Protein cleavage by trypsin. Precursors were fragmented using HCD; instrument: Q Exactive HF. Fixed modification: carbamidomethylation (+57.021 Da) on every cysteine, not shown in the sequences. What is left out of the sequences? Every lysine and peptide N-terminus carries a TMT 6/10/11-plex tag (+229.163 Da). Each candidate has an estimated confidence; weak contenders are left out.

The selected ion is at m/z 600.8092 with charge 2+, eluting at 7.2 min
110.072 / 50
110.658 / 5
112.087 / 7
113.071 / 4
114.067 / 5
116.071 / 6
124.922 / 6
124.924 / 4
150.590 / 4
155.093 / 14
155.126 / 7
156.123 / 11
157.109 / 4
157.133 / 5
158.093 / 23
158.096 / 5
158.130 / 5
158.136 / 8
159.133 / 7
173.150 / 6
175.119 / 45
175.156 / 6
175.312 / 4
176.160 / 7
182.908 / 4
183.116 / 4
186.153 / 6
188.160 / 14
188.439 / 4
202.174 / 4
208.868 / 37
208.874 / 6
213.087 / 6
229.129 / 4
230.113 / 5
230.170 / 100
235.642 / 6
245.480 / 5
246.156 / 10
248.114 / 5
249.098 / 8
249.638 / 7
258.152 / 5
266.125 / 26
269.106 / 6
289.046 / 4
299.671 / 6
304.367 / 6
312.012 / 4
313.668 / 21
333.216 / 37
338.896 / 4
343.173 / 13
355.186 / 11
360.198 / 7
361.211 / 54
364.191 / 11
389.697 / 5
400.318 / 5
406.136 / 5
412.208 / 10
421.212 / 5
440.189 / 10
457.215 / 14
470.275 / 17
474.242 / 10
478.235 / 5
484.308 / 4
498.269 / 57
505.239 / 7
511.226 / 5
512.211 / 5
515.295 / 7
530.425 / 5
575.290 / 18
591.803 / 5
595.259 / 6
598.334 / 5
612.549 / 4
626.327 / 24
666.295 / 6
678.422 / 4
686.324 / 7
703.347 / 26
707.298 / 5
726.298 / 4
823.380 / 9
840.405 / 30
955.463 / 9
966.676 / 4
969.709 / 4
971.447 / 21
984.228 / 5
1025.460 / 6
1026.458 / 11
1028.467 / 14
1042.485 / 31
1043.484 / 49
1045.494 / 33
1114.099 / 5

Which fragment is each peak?
175.119	y(1)
246.156	y(2)
360.198	y(3)
474.242	y(4)
575.290	y(5)
703.347	y(6)
840.405	y(7)
361.211	b(1)
498.269	b(2)
626.327	b(3)
364.191	b(4)^2
421.212	b(5)^2
955.463	b(6)
478.235	b(6)^2
157.109	y(1)-H2O
158.093	y(1)-NH3
229.129	y(2)-NH3
343.173	y(3)-NH3
457.215	y(4)-NH3
686.324	y(6)-NH3
823.380	y(7)-NH3
355.186	b(4)-H2O^2
412.208	b(5)-H2O^2
505.239	b(7)-NH3^2
333.216	a(1)
470.275	a(2)
598.334	a(3)
591.803	precursor-H2O^2
230.113	internal QT
266.125	internal HQ
110.072	immonium H
112.087	immonium R-NH3
230.170	cleaved tag

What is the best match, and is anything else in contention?
* MHQTNNAR: very high

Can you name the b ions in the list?
b1, b2, b3, b4, b5 and b6.

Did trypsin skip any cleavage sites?
Missed sites: 0.

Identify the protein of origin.
Dolichyldiphosphatase 1 (DOLPP1, Q86YN1), residues 122 to 129.

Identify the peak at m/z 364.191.
The ion at m/z 364.191 is b(4)^2, corresponding to the first 4 residues (MHQT), charge 2+.